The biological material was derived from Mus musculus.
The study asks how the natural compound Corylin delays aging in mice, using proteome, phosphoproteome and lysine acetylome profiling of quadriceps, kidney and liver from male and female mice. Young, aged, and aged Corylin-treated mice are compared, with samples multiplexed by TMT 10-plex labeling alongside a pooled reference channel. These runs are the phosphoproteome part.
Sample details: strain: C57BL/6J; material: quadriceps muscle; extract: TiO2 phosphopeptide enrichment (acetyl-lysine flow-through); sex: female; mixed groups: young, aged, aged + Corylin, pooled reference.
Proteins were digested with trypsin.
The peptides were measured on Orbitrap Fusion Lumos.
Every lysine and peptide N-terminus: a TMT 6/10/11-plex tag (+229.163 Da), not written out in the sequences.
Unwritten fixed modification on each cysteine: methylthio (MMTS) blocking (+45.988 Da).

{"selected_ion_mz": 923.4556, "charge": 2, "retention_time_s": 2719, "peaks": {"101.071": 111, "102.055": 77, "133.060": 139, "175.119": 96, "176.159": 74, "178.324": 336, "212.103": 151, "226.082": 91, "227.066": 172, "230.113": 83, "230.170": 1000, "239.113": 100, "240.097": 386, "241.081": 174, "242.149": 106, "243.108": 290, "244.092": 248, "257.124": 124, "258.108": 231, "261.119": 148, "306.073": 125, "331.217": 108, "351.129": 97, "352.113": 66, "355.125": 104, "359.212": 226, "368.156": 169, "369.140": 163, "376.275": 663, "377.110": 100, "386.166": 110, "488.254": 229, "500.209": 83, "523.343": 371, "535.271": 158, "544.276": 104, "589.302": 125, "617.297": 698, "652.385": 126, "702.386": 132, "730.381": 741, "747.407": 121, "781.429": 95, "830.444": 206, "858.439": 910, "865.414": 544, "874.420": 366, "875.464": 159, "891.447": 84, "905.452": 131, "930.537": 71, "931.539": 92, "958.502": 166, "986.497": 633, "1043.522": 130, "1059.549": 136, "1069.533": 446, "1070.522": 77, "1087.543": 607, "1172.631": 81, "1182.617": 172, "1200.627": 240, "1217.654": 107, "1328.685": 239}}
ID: EEELQQTLQQEQN (secure)
Modified residues: only the fixed ones | Molecular formula: C73[13C]4H125N20[15N]O31 | Precursor error: +0.6 ppm | Explained intensity: 66% | Bond coverage: 11 of 12 | Organism: Mus musculus
Annotation: y1 at 133.060, y2 at 261.119, b1 at 359.212, b2 at 488.254, b3 at 617.297, b4 at 730.381, b5 at 858.439, b6 at 986.497, b7 at 1087.543, b8 at 1200.627, b9 at 1328.685, y2-H2O at 243.108, y2-NH3 at 244.092, y4-H2O at 500.209, b7-H2O at 1069.533, b7-NH3 at 1070.522, b8-H2O at 1182.617, a1 at 331.217, a3 at 589.302, a4 at 702.386, a5 at 830.444, a6 at 958.502, a7 at 1059.549, a8 at 1172.631, internal-QT-H2O at 212.103, internal-QT at 230.113, internal-QE-H2O at 240.097, internal-LQ at 242.149, internal-QQ at 257.124, internal-QE at 258.108, internal-QQE-H2O at 368.156, internal-QQE at 386.166, immonium Q at 101.071, immonium E at 102.055, whole tag at 230.170